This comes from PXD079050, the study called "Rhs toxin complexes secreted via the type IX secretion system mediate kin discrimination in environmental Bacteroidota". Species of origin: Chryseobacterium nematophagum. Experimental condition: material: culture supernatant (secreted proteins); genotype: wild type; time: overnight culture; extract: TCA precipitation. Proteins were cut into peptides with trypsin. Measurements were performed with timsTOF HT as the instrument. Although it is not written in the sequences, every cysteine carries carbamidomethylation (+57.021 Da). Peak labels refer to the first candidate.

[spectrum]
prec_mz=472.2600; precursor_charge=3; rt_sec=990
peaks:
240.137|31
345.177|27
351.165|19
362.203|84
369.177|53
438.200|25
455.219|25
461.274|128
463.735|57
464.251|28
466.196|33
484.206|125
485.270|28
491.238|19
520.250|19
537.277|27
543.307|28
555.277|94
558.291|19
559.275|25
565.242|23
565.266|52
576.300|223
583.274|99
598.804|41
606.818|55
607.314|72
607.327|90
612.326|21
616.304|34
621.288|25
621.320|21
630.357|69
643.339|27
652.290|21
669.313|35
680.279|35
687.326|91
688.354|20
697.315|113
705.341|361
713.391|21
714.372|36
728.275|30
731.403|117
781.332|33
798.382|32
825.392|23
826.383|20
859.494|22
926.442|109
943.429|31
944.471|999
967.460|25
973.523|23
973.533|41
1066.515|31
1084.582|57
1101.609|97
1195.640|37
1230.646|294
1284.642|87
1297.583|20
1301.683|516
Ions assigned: 485.270 y4-NH3; 576.300 b10-H2O²⁺; 606.818 y10-H2O²⁺; 607.314 y10-NH3²⁺; 630.357 y5; 713.391 y6-H2O; 714.372 y6-NH3; 731.403 y6; 859.494 y7; 973.533 y8; 1084.582 y9-NH3; 1101.609 y9; 1230.646 y10; 1284.642 y11-NH3; 1301.683 y11
Putative peptide: LAEQNKTQQQVK (prob. 99%)
Elemental formula: C59H103N19O21; Monoisotopic mass: 1413.7576 Da; Matched intensity: 34%; Backbone bonds with an ion: 7 of 11; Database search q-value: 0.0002; Stretches of unproven order: Q8-K12